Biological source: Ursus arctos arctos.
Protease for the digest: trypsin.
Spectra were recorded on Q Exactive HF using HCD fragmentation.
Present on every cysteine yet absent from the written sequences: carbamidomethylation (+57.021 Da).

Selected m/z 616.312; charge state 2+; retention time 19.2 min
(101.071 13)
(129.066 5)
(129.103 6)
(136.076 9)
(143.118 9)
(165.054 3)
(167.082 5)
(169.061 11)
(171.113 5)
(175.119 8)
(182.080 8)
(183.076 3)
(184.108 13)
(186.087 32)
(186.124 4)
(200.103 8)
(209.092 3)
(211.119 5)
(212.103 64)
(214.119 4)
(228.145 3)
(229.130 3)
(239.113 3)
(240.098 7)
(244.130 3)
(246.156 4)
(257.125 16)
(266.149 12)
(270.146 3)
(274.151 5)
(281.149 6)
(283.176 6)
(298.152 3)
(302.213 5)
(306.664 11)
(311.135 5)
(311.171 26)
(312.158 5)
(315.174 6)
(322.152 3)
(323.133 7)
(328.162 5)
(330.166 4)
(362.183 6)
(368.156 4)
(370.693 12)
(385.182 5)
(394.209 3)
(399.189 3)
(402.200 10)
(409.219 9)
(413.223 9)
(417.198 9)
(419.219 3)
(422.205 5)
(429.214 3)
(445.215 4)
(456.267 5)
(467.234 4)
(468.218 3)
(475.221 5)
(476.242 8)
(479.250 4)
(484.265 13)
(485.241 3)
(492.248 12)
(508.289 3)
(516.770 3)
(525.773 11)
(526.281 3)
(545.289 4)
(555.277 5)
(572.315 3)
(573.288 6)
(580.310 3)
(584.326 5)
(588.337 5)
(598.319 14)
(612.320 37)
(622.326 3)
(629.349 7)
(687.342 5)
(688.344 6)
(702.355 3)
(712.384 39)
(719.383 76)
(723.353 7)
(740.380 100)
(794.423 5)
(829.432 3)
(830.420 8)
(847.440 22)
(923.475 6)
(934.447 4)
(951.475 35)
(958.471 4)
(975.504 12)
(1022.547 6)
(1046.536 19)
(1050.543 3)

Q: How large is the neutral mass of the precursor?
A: M = (m/z − 1.00728) × 2 = 1230.609 Da.

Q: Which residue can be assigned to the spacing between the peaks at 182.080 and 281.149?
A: gap=99.069; residue=valine (V); residue mass=99.068

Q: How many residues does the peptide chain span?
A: It has 11 residues.

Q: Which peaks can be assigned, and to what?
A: b7 = 740.380, a7 = 712.384, b6 = 612.320, b9 = 951.475, internal PNV = 311.171, internal GQA = 257.125, Imm-Q = 101.071, b5 = 484.265, y4 = 492.248, b7++ = 370.693, b6++ = 306.664, b10++ = 525.773, b4 = 413.223, Imm-Y = 136.076, y1 = 182.080, b9++ = 476.242, b7-NH3 = 723.353, b7-NH3++ = 362.183, a9 = 923.475, a10 = 1022.547, y2 = 281.149, internal QAQ = 328.162, internal GQAQ = 385.182, y4-NH3 = 475.221, a5 = 456.267, b2-NH3 = 211.119, a6 = 584.326, b5-NH3 = 467.234, b9-NH3 = 934.447, internal QQPN = 468.218, b10 = 1050.543, b10-H2O++ = 516.770, b2 = 228.145, b6-NH3++ = 298.152, b8++ = 419.219

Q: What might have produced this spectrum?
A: {"ARGQAQQPNVY": "almost certain"}

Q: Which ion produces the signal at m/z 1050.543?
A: Ion: b10. m/z: 1050.543. Corresponds to the first 10 residues (ARGQAQQPNV), charge 1+.